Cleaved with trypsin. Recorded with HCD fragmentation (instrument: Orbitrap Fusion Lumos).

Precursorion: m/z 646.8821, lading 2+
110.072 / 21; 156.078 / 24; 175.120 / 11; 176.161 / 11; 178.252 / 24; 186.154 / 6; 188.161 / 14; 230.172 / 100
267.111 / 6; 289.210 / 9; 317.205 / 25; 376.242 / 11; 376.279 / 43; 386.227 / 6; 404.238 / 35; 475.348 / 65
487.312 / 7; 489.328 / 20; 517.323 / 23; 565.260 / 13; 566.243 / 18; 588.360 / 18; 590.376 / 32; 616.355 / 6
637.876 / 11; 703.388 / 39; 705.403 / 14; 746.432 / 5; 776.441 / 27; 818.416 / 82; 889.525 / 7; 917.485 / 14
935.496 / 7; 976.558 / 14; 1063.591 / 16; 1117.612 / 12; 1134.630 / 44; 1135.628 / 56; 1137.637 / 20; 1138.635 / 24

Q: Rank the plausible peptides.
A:
- [TMT6plex]-SSIADDVK[TMT6plex], probability 99%

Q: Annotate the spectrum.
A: 230.172 (intact tag), 289.210 (a1), 317.205 (b1), 376.242 (a2), 376.279 (y1), 386.227 (b2-H2O), 404.238 (b2), 475.348 (y2), 489.328 (a3), 517.323 (b3), 588.360 (b4), 590.376 (y3), 637.876 (p-H2O²⁺), 703.388 (b5), 705.403 (y4), 776.441 (y5), 818.416 (b6), 889.525 (y6), 917.485 (b7), 976.558 (y7)

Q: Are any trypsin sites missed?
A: The peptide contains none.